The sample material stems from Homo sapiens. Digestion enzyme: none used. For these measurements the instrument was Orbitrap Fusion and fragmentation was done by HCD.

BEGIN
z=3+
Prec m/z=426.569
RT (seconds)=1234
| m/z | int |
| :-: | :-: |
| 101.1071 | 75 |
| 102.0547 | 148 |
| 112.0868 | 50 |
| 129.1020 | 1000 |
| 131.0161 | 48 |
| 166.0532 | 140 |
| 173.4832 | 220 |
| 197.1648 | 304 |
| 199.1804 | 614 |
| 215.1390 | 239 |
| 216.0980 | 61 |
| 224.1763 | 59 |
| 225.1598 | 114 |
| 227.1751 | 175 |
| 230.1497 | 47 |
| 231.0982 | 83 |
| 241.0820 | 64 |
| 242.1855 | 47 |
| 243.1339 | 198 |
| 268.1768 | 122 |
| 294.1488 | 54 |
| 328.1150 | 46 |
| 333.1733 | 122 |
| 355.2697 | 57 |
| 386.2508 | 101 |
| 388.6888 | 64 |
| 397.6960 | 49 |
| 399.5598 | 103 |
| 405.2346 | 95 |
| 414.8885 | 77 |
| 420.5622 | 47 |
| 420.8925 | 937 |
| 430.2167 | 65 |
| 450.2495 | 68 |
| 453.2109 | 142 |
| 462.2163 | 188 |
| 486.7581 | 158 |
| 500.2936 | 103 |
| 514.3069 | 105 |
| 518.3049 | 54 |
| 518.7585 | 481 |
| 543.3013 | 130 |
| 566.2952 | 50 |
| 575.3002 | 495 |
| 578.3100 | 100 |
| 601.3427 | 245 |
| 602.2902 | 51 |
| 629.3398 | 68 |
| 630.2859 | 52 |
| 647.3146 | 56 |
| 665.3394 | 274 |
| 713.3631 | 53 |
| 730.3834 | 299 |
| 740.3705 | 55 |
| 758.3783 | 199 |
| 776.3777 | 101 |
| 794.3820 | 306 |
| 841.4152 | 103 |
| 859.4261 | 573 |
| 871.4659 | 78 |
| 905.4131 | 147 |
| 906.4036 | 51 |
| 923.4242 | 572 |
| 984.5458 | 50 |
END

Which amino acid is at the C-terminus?
Methionine, symbol M.

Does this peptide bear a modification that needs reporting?
Yes, namely oxidation on M10.

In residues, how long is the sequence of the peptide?
10 amino acid residues.

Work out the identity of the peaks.
101.1071 is a1 | 102.0547 is Imm-E | 112.0868 is Imm-R-17 | 166.0532 is y1 | 199.1804 is LI-28 internal | 215.1390 is IE-28 internal | 216.0980 is SQ internal | 224.1763 is b2-18 | 225.1598 is b2-17 | 227.1751 is LI internal | 230.1497 is y2-64 | 242.1855 is b2 | 243.1339 is IE internal | 294.1488 is y2 | 333.1733 is y5^2 | 355.2697 is b3 | 386.2508 is y3-64 | 388.6888 is y6-18^2 | 397.6960 is y6^2 | 405.2346 is parent-64^3 | 420.5622 is parent-18^3 | 420.8925 is parent-17^3 | 430.2167 is y7-64^2 | 450.2495 is y3 | 453.2109 is y7-18^2 | 462.2163 is y7^2 | 486.7581 is y8-64^2 | 500.2936 is SQRK internal | 514.3069 is y4-64 | 518.7585 is y8^2 | 543.3013 is y9-64^2 | 566.2952 is y9-18^2 | 575.3002 is y9^2 | 578.3100 is y4 | 601.3427 is y5-64 | 665.3394 is y5 | 730.3834 is y6-64 | 776.3777 is y6-18 | 794.3820 is y6 | 859.4261 is y7-64 | 905.4131 is y7-18 | 906.4036 is y7-17 | 923.4242 is y7 | 984.5458 is b8

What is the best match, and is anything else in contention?
KLIEESQRKM[Oxidation]
Reliability: almost certain

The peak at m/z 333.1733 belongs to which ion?
The annotation at m/z 333.1733 is y5^2, which stands for the last 5 residues (SQRKM), charge 2+.

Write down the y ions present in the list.
y1, y2, y3, y4, y5, y6, y7, y8 and y9.

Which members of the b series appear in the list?
b2, b3 and b8.